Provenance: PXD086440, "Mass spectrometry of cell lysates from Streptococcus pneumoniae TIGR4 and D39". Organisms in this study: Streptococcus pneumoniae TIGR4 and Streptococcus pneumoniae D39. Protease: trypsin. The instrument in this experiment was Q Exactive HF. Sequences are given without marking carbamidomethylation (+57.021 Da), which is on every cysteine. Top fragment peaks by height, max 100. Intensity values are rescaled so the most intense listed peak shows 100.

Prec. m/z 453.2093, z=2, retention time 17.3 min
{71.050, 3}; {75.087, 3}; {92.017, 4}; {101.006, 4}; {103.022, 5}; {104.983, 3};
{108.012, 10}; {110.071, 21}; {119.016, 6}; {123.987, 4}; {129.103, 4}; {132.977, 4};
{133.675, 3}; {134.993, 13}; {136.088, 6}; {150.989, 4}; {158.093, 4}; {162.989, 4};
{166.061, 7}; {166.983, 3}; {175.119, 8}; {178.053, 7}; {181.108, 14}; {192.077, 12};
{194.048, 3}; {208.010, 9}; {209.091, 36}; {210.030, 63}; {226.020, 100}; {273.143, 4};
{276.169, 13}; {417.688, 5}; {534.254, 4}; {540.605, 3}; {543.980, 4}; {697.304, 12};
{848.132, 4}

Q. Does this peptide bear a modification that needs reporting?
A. No modification to report.

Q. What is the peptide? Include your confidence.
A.
- AHYEETR (prob. 99%)

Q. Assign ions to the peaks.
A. 110.071 H immonium | 181.108 a2 | 276.169 y2 | 697.304 y5 | 175.119 y1 | 417.688 y6++ | 534.254 y4 | 158.093 y1-NH3

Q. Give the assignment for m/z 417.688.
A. Ion y6++ is the peak at m/z 417.688: the last 6 residues (HYEETR), charge 2+.

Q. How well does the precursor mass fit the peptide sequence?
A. Calculation gives m/z 453.2092, hence an error of +0.2 ppm.

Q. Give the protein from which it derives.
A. Formate acetyltransferase (pflB, A0A0H2ZQE4, Streptococcus pneumoniae), residues 68 to 74.